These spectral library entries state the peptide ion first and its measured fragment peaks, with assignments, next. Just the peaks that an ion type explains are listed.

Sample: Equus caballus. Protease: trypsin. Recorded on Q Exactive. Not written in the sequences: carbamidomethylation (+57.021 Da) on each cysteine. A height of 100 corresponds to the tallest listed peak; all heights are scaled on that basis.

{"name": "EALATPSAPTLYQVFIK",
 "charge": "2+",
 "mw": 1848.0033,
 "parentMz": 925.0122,
 "peak_list": [[130.086, 15, "y1-NH3"], [136.076, 44, "imm Y"], [147.113, 23, "y1"], [157.097, 6, "internal PS-CO"], [157.134, 13, "internal AL-CO"], [167.082, 22, "internal PS-H2O"], [173.092, 73, "a2"], [181.097, 14, "internal TP-H2O"], [183.077, 21, "b2-H2O"], [185.092, 11, "internal PS"], [185.129, 36, "internal AL"], [199.108, 23, "internal TP"], [201.087, 100, "b2"], [215.139, 17, "internal TL"], [238.119, 18, "internal PSA-H2O"], [256.129, 12, "internal PSA"], [286.176, 17, "a3"], [292.130, 10, "internal YQ"], [294.181, 11, "internal PTL-H2O"], [296.161, 48, "b3-H2O"], [312.192, 10, "internal PTL"], [314.171, 44, "b3"], [367.198, 10, "b4-H2O"], [385.208, 14, "b4"], [407.266, 17, "y3"], [468.246, 12, "b5-H2O"], [475.255, 13, "internal PTLY"], [603.315, 17, "internal PTLYQ"], [634.393, 11, "y5"], [702.382, 24, "internal PTLYQV"], [797.452, 15, "y6"], [1108.641, 35, "y9"], [1179.675, 12, "y10"], [1266.704, 10, "y11"], [1363.764, 37, "y12"]]}
Chance of being right: 99%

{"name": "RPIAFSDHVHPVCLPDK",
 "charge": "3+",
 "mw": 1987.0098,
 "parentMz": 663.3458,
 "peak_list": [[130.087, 32, "y1-NH3"], [133.043, 15, "imm C(cam)"], [147.113, 40, "y1"], [169.134, 19, "internal PV-CO"], [175.119, 28, "b3-H2O++"], [185.093, 12, "internal PD-CO"], [197.129, 15, "internal PV"], [213.087, 27, "internal PD"], [235.120, 12, "internal HP"], [237.135, 11, "b2-NH3"], [262.140, 24, "y2"], [341.183, 11, "y3-H2O"], [357.159, 57, "internal PVC"], [359.193, 74, "y3"], [470.245, 22, "internal PVCL"], [472.277, 14, "y4"], [580.803, 8, "b10++"], [632.309, 15, "y5"], [731.374, 8, "y6"], [770.385, 11, "b7-NH3"], [787.411, 100, "b7"], [828.430, 51, "y7"], [924.471, 33, "b8"], [965.487, 11, "y8"], [995.548, 24, "a9"], [1023.539, 38, "b9"], [1160.597, 15, "b10"]]}
Chance of being right: 99%

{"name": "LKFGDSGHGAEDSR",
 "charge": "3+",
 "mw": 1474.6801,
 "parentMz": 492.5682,
 "peak_list": [[145.061, 1, "internal SG"], [158.092, 8, "y1-NH3"], [167.093, 8, "internal GH-CO"], [175.119, 12, "y1"], [195.088, 10, "internal GH"], [205.097, 6, "internal FG"], [225.160, 4, "b2-NH3"], [242.186, 7, "b2"], [244.141, 2, "y2-H2O"], [245.125, 5, "y2-NH3"], [262.151, 100, "y2"], [282.120, 2, "internal SGH"], [320.125, 5, "internal FGD"], [377.178, 5, "y3"], [506.221, 3, "y4"], [577.257, 7, "y5"], [634.280, 39, "y6"], [771.339, 5, "y7"], [828.361, 5, "y8"], [915.396, 4, "y9"], [1087.435, 3, "y11"]]}
Chance of being right: 99%

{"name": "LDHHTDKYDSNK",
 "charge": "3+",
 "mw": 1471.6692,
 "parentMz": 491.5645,
 "peak_list": [[130.087, 71, "y1-NH3"], [136.076, 100, "imm Y"], [147.113, 46, "y1"], [201.124, 24, "a2"], [244.129, 25, "y2-NH3"], [261.156, 24, "y2"], [331.162, 21, "y3-NH3"], [348.166, 21, "b3-H2O"], [348.188, 68, "y3"], [354.141, 22, "internal HTD"], [366.178, 40, "b3"], [390.153, 16, "internal DHH"], [463.215, 39, "y4"], [503.236, 17, "b4"], [626.279, 48, "y5"], [970.447, 16, "y8"]]}
Chance of being right: 99%

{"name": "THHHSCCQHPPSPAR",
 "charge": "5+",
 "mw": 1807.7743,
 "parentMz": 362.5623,
 "peak_list": [[133.044, 9, "imm C(cam)"], [158.093, 24, "y1-NH3"], [172.108, 13, "y3++"], [175.119, 98, "y1"], [211.120, 7, "a2"], [221.103, 10, "b2-H2O"], [229.130, 19, "y2-NH3"], [239.114, 40, "b2"], [246.156, 84, "y2"], [282.145, 10, "internal PPS"], [326.182, 9, "y3-NH3"], [343.209, 100, "y3"], [358.162, 10, "b3-H2O"], [376.173, 16, "b3"], [513.232, 7, "b4"], [1048.383, 12, "b8"]]}
Chance of being right: 99%